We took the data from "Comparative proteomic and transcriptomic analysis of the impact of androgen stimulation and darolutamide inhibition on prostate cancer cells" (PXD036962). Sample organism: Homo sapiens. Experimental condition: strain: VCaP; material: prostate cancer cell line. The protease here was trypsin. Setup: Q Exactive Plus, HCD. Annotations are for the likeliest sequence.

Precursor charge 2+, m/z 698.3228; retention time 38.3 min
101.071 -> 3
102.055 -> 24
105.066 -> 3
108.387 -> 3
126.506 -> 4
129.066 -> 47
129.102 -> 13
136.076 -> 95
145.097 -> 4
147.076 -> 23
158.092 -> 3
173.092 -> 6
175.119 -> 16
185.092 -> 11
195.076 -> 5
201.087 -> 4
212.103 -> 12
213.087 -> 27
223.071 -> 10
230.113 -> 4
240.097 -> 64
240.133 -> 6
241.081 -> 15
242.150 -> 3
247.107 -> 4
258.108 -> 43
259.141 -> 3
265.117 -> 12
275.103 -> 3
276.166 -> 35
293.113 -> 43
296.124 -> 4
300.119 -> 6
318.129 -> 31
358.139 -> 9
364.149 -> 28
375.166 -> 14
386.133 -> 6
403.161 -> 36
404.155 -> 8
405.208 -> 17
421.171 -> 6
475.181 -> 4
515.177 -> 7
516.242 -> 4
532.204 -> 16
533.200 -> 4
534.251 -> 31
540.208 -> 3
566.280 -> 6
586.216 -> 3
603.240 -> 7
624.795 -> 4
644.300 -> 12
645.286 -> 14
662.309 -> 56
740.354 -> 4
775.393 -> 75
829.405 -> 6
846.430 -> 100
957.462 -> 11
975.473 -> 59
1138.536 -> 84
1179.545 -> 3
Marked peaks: {"y7": 846.430, "imm. Y": 136.076, "y9": 1138.536, "y6": 775.393, "b2-H2O": 240.097, "y8": 975.473, "y5": 662.309, "internal YE": 293.113, "b2": 258.108, "b3-H2O": 403.161, "y2": 276.166, "y4": 534.251, "internal YEA": 364.149, "a1": 102.055, "y3": 405.208, "b4-H2O": 532.204, "y1": 175.119, "b2-NH3": 241.081, "y5-NH3": 645.286, "internal YE-CO": 265.117, "y5-H2O": 644.300, "y8-H2O": 957.462, "b5-H2O": 603.240, "internal EA-CO": 173.092, "b3": 421.171, "y7-NH3": 829.405, "a2": 230.113, "internal EA": 201.087, "y4-H2O": 516.242, "y10-H2O 2+": 624.795, "y2-NH3": 259.141, "internal LQ": 242.150, "y1-NH3": 158.092, "internal YE-H2O": 275.103, "imm. Q": 101.071}
What it could be:
1. EQYEALQEETR (99%)
Mods: none
Elemental formula: C58H90N16O24
Mass error: -0.2 ppm
Intensity explained: 77%
Bond coverage: 9 of 10
Protein's organism: Homo sapiens